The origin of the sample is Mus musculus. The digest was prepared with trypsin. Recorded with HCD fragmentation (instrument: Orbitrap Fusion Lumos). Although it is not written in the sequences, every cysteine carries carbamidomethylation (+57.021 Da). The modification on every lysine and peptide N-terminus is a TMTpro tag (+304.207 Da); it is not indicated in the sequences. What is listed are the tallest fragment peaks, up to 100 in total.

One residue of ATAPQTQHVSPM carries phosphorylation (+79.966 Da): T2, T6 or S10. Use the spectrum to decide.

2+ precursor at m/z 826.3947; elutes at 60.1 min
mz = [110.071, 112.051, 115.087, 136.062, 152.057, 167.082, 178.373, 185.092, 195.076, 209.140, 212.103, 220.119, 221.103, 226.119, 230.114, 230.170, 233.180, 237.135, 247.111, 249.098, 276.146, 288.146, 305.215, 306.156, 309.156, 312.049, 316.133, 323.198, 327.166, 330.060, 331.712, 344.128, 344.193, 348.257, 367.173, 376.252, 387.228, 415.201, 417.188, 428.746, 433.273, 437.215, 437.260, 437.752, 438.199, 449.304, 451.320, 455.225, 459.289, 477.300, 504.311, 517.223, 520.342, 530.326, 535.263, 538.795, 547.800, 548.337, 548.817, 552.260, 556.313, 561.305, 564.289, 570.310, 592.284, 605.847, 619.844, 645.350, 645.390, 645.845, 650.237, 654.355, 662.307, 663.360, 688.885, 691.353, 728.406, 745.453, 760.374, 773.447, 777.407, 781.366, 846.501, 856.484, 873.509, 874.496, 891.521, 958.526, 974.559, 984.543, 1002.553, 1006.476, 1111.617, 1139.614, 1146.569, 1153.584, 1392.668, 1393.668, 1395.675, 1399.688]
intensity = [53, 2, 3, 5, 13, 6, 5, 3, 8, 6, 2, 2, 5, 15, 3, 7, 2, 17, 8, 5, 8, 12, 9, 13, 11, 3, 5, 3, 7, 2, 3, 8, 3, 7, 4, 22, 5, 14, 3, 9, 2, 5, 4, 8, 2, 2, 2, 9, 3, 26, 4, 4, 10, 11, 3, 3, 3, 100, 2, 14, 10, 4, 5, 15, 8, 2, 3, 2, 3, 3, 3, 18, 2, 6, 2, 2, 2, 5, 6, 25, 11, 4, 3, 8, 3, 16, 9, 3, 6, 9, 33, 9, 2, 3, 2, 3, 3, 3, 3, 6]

S10 is the site: ATAPQTQHVS[Phospho]PM. b8²⁺ at 570.310, b6 at 874.496 and b7 at 1002.553 can be explained by S10 but not by T6. Looking at b2 at 477.300, b3 at 548.337 and b7 at 1002.553, the match is with S10, not with T2.

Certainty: 99%
Labelled peaks: 110.07: immonium H, 209.14: internal HV-CO, 212.10: internal QT-H2O, 226.12: internal PQ, 230.11: internal QT, 237.14: internal HV, 247.11: y2, 305.22: cleaved tag, 309.16: internal PQT-H2O, 316.13: y3-H3PO4, 327.17: internal PQT, 348.26: a1, 367.17: internal TQH, 376.25: b1, 415.20: y4-H3PO4, 449.30: a2, 455.23: internal PQTQ, 459.29: b2-H2O, 477.30: b2, 520.34: a3, 530.33: b3-H2O, 548.34: b3, 552.26: y5-H3PO4, 561.31: b8-H2O²⁺, 570.31: b8²⁺, 592.28: internal PQTQH, 619.84: b9²⁺, 645.39: b4, 650.24: y5, 654.36: b10-H3PO4²⁺, 691.35: internal PQTQHV, 745.45: a5, 773.45: b5, 777.41: p-H3PO4²⁺, 781.37: y7-H3PO4, 846.50: a6, 856.48: b6-H2O, 874.50: b6, 974.56: a7, 984.54: b7-H2O, 1002.55: b7, 1006.48: y9-H3PO4, 1111.62: a8, 1139.61: b8